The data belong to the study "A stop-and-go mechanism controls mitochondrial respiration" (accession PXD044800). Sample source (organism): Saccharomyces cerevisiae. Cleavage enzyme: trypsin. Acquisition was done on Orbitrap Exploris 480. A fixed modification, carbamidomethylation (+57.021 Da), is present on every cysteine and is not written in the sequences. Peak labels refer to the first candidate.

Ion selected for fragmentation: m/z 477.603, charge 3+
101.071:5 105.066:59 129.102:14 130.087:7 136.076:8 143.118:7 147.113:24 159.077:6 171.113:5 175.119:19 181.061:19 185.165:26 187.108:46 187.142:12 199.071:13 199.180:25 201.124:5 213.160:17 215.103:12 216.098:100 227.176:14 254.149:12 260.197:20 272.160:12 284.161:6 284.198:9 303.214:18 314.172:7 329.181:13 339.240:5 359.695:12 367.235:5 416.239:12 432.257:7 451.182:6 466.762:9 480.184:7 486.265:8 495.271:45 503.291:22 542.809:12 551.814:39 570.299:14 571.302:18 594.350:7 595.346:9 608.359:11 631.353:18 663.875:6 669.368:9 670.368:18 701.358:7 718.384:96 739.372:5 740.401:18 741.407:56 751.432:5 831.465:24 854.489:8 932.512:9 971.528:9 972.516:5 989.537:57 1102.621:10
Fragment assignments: 216.098 = b2+ | 718.384 = y6+ | 989.537 = y9+ | 495.271 = y9++ | 551.814 = y10++ | 199.180 = internal IL-CO | 831.465 = y7+ | 503.291 = y4+ | 175.119 = y1+ | 631.353 = y5+ | 303.214 = y2+ | 227.176 = internal IL | 329.181 = b3+ | 199.071 = b2-NH3+ | 254.149 = internal LGT-H2O | 359.695 = y6++ | 542.809 = y10-H2O++ | 272.160 = internal LGT | 416.239 = y7++ | 608.359 = y11++ | 1102.621 = y10+ | 466.762 = y8++ | 932.512 = y8+ | 284.198 = internal ILG | 971.528 = y9-H2O+ | 486.265 = y4-NH3+ | 432.257 = y3+ | 701.358 = y6-NH3+ | 143.118 = internal LG-CO | 663.875 = y12-NH3++ | 159.077 = internal GT | 101.071 = imm(Q) | 972.516 = y9-NH3+ | 171.113 = internal LG | 201.124 = internal IS
Leading candidate: SQILGTISQAEKR
Match probability: 99%
Mods: none
Chemical formula: C60H107N19O21
Intensity explained: 59%
Species: Saccharomyces cerevisiae
Residues whose order the peaks leave open: S1-Q2